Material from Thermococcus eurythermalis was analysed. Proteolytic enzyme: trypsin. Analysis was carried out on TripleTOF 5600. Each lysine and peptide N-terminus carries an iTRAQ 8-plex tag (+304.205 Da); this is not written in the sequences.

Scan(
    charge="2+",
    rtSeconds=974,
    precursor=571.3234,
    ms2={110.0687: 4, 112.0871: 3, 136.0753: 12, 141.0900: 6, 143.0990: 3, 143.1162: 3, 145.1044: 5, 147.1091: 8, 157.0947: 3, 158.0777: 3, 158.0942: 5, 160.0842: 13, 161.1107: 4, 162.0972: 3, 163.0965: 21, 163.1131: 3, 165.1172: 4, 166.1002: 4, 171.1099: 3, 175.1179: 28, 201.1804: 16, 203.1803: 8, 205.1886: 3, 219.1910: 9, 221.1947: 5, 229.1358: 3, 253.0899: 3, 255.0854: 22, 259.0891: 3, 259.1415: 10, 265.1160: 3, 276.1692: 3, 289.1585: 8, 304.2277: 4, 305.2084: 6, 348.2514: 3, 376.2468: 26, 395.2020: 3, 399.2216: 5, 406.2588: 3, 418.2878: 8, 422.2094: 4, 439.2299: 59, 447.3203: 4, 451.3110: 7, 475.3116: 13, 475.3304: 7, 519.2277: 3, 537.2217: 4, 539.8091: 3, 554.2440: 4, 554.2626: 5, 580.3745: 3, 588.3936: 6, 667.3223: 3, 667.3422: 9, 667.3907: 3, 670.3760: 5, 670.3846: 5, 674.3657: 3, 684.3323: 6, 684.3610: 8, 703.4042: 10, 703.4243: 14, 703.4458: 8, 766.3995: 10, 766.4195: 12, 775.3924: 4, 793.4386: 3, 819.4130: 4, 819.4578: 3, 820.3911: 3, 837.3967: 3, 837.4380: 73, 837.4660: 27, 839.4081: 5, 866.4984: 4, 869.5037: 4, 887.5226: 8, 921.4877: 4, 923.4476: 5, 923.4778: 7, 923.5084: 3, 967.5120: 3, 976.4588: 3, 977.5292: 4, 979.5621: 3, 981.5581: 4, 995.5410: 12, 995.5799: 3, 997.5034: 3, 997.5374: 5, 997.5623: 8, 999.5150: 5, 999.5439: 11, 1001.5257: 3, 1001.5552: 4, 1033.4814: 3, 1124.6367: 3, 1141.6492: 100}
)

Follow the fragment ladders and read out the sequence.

The precursor ion (m/z 571.3234, charge 2+) has a neutral mass of 1140.632 Da.

Starting from water plus a proton (19.018), the y series reads from the C-terminus:
y1 175.1179: +156.1001 = R
y2 276.1692: +101.0513 = T
y3 439.2299: +163.0607 = Y
y4 554.2626: +115.0327 = D
y5 667.3422: +113.0796 = L/I
y6 766.3995: +99.0573 = V
Subtracting the last y ion from MH+: 375.24 = A with the terminal +304.21

Take a proton (1.007) as the start and read the b series from the N-terminus:
b1 376.2468: +375.2395 = A with the terminal +304.21
b2 475.3116: +99.0648 = V
b3 588.3936: +113.0820 = L/I
b4 703.4243: +115.0307 = D
b5 866.4984: +163.0741 = Y
Last b ion to whole peptide (MH+, less water): 257.13 = possibly A + W, or R + T (order not shown)

Answer: the peptide is AVIDYTR, with calculated mass 1140.645 Da. The steps do not tell L from I, so the letters chosen there are not shown by the ladders.

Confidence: high, 99%
Ion assignments: 1141.6492 = precursor, 439.2299 = y3, 175.1179 = y1, 376.2468 = b1, 703.4243 = b4, 475.3116 = b2, 136.0753 = imm. Y, 259.1415 = y2-NH3, 766.3995 = y6, 667.3422 = y5, 305.2084 = whole tag, 588.3936 = b3, 554.2626 = y4, 158.0942 = y1-NH3, 447.3203 = a2, 866.4984 = b5, 537.2217 = y4-NH3, 422.2094 = y3-NH3, 276.1692 = y2, 348.2514 = a1, 112.0871 = imm. R-NH3